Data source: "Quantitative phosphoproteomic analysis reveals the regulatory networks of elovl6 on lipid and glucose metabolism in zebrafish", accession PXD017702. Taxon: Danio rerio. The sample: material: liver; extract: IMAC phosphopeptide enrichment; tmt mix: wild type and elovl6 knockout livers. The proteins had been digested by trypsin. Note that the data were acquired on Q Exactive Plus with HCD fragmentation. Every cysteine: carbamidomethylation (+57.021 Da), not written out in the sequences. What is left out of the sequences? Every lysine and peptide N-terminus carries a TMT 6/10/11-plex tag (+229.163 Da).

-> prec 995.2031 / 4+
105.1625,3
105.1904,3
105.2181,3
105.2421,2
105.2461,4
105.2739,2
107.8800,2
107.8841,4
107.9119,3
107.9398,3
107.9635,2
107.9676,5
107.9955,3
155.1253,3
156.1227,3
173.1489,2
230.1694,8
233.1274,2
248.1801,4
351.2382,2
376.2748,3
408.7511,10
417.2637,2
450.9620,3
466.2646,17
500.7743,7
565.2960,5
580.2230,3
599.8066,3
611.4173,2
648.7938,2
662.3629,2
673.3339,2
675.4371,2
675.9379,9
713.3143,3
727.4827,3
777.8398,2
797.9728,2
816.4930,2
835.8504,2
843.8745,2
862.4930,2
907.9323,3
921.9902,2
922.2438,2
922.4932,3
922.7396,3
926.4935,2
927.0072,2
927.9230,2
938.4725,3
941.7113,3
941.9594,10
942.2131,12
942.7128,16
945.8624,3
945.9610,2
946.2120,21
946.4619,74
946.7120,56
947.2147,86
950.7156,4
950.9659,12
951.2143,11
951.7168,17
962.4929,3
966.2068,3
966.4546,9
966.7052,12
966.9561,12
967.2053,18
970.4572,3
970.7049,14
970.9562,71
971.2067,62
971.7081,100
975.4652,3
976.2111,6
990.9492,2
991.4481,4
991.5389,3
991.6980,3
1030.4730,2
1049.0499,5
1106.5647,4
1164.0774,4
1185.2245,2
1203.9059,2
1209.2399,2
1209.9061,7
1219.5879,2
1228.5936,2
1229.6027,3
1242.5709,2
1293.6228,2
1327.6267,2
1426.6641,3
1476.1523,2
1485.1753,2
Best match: none found
Observed mass: 3976.783 Da